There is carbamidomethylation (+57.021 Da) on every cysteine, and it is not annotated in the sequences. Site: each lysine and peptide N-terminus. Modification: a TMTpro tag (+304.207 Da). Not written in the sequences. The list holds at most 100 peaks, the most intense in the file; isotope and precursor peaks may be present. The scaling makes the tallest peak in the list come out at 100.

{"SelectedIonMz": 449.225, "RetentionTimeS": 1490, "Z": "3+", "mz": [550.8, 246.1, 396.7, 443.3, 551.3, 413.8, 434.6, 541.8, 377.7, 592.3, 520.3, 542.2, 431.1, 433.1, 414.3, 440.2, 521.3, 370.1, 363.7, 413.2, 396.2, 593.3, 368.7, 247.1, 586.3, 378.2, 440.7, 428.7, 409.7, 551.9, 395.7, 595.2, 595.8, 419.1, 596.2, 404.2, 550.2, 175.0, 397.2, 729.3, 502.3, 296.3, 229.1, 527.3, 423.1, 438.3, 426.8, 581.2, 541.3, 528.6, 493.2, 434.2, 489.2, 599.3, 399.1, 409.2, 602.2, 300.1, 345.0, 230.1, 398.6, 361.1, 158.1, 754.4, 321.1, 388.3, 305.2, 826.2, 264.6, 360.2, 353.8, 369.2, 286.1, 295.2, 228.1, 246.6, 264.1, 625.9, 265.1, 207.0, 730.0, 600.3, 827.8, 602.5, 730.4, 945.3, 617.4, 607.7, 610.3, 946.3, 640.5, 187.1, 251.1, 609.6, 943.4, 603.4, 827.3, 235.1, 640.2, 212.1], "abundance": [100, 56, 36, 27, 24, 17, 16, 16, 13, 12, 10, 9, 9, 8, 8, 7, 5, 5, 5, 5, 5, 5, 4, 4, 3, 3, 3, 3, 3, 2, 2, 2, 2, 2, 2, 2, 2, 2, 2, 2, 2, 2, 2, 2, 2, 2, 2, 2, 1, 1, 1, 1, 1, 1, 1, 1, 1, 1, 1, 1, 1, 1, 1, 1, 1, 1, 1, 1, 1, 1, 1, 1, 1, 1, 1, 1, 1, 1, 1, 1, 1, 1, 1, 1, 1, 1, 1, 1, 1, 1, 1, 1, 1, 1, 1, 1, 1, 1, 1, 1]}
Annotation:
246.1,y2 +AR
592.3,y5 +ACD
419.1,b2 +GG
520.3,b3 +T
377.7,b5++ +PH
413.2,b6++ +A
550.8,b8++ +CD
586.3,b9++ +A
368.7,b5-H2O++
404.2,b6-H2O++
541.8,b8-H2O++
443.3,p-H2O+++
593.3,y5 13C
Sequences that fit: {"GGTPHACDAR": "99%"}
Explained intensity: 51%
Order not shown by the fragments: G1-G2, P4-H5, C7-D8

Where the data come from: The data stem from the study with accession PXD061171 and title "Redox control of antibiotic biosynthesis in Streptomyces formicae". The sample was prepared from Streptomyces formicae. Conditions of this sample: material: whole-cell biomass; medium: SFM agar; time: 5 days growth. Enzyme: trypsin. Acquired on Orbitrap Eclipse with CID. Fragment tolerance: 0.5 m/z.